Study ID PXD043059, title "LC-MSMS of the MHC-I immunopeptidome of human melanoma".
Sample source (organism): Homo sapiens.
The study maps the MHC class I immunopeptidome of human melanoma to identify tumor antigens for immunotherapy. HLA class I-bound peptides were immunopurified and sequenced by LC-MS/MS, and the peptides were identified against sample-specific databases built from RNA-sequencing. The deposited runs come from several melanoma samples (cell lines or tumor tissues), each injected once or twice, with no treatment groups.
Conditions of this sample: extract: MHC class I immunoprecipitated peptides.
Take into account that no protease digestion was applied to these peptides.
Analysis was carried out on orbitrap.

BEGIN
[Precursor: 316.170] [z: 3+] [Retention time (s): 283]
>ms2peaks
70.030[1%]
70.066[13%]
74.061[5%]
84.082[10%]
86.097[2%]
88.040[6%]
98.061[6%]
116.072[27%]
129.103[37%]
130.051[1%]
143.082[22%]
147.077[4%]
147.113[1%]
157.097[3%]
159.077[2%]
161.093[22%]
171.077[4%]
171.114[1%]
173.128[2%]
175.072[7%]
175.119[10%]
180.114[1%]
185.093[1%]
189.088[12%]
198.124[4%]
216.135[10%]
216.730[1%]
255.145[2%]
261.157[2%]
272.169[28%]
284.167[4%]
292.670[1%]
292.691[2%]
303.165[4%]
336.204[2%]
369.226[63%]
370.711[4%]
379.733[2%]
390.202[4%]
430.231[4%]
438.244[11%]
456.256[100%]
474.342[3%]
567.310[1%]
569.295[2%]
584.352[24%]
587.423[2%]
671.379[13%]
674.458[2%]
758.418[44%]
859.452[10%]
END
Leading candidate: STSSKSPPR (prob. 99%)
Modifications: none
Chemical formula: C38H67N13O15
Cleavages seen: 8 of 8
Measured neutral mass: 945.488 Da
Residues whose order the peaks leave open: none
Matched peaks: 175.119 y1 | 272.169 y2 | 369.226 y3 | 456.256 y4 | 584.352 y5 | 671.379 y6 | 758.418 y7 | 859.452 y8 | 430.231 y8^2 | 189.088 b2 | 255.145 y2-NH3 | 438.244 y4-H2O | 284.167 y5-NH3^2 | 370.711 y7-H2O^2 | 171.077 b2-H2O | 161.093 a2 | 147.077 int(SS-CO) | 157.097 int(SP-CO) | 175.072 int(SS) | 185.093 int(SP) | 198.124 int(SK-H2O) | 216.135 int(SK) | 303.165 int(SSK) | 70.066 Imm-P | 74.061 Imm-T | 84.082 Imm-K-NH3